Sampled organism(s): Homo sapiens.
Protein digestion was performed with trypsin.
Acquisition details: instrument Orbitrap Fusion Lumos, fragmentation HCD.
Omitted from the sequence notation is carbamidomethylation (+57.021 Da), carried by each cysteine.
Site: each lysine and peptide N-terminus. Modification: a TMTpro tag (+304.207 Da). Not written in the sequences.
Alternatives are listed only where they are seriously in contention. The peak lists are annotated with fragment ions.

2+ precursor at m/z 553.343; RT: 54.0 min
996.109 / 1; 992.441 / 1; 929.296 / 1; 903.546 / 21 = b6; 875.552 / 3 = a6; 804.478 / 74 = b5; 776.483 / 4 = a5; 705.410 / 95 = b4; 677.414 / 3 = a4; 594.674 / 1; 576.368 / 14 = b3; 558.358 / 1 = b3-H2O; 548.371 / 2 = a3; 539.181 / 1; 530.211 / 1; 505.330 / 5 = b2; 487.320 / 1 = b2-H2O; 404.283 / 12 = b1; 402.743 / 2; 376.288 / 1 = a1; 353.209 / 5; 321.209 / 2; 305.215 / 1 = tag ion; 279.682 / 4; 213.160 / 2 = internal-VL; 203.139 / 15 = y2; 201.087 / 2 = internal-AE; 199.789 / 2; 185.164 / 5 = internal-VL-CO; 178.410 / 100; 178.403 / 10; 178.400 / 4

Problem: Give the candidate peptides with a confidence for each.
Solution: VTAEVVLA
Match probability: 0.99
Also possible: nothing close

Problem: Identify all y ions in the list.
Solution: y2.